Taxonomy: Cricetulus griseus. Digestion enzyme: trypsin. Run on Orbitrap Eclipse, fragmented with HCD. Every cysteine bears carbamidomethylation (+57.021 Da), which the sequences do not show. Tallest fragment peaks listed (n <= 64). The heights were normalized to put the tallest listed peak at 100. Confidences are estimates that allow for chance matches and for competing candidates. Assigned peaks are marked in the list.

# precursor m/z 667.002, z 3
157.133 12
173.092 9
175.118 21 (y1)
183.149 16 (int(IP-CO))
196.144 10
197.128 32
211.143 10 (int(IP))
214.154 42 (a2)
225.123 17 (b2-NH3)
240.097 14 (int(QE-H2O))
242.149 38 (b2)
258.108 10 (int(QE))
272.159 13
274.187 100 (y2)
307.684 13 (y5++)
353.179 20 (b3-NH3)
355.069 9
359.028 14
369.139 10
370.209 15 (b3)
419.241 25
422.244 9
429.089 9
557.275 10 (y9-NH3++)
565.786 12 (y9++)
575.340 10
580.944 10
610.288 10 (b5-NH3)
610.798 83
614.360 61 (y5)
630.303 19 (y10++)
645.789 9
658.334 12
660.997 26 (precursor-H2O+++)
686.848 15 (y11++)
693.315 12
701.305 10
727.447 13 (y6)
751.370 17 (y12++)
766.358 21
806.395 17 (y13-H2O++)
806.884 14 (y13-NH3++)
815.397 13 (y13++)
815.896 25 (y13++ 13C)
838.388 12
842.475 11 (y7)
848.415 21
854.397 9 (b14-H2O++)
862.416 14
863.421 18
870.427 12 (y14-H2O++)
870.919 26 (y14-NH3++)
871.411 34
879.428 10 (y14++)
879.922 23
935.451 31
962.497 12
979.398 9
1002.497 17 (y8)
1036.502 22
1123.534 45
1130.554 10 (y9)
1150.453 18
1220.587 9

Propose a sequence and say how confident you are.
QIQQELEQCDIPKDVR, probability 0.99

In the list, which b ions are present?
b2 and b3.

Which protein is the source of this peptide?
RNA-binding protein NOB1 (H671_3g9706, A0A061IF32), residues 255 to 270 (not unique: other genes encoding it, 3).

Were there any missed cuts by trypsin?
The sequence shows 1: after K13.

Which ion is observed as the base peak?
That peak, m/z 274.187, is y2: the last 2 residues (VR), charge 1+.